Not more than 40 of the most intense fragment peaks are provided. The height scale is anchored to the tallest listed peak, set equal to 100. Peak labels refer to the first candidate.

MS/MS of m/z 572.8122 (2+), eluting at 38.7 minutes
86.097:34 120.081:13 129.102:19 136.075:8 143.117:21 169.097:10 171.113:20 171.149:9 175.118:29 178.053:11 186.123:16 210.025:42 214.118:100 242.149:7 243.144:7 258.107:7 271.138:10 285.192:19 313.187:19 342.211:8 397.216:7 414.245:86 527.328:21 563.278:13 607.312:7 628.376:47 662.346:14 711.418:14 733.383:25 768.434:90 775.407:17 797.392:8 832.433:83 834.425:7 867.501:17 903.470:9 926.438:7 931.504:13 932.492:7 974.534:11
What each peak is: y1 = 175.118 | y4 = 414.245 | y5 = 527.328 | y6 = 628.376 | y7 = 775.407 | y8 = 832.433 | y9 = 931.504 | b3 = 214.118 | b4 = 313.187 | y4-NH3 = 397.216 | y8-CH4SO = 768.434 | y9-CH4SO = 867.501 | a3 = 186.123 | a4 = 285.192 | int PA = 169.097 | immonium L/I = 86.097
Call: GGVVGM[+15.9949]TLPAAR
Confidence in the match: 99%
PTMs: oxidation on M6 | Elemental formula: C48H85N15O15S | Cleavages seen: 7 of 11 | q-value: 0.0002 | Neutral mass: 1143.610 Da | Residues the ladder does not order: G1-V3, P9-A11

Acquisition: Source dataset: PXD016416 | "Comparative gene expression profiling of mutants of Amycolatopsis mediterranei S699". The sample derives from Amycolatopsis mediterranei S699. Conditions of this sample: material: cells. Proteolysis was carried out with trypsin. Spectrometer: Q Exactive.